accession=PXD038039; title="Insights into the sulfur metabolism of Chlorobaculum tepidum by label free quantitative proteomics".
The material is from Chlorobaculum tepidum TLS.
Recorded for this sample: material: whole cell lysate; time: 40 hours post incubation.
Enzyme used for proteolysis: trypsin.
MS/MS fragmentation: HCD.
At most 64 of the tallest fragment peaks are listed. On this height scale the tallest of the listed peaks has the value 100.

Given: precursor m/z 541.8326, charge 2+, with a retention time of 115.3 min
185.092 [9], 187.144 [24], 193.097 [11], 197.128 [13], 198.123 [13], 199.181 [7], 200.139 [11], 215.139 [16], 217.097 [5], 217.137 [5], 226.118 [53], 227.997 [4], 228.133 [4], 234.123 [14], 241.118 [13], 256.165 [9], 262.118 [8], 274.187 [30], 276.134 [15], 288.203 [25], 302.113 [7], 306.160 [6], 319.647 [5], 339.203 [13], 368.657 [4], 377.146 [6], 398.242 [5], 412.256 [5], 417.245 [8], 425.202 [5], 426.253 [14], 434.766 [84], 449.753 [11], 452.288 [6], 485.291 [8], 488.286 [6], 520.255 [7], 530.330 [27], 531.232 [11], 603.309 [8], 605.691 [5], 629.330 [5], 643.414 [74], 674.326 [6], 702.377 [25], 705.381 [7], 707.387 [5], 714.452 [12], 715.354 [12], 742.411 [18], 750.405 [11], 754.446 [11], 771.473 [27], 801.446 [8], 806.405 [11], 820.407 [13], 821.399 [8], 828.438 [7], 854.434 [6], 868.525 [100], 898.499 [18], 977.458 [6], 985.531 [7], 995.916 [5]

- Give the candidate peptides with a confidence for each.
  ITPQIIELR (0.99)

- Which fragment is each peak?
  y2 288.203 | y3 417.245 | y4 530.330 | y5 643.414 | y6 771.473 | y7 868.525 | y7++ 434.766 | y8++ 485.291 | b2 215.139 | y6-NH3 754.446 | y7-NH3++ 426.253 | b2-H2O 197.128 | a2 187.144 | internal PQ-CO 198.123 | internal PQ 226.118 | internal PQI 339.203 | internal PQII 452.288
Probable second peptide in the scan: AALIAIHNNF, 2+, precursor 542.30. Ions: b3 256.165 | y4 531.232 | y6 715.354 | y7 828.438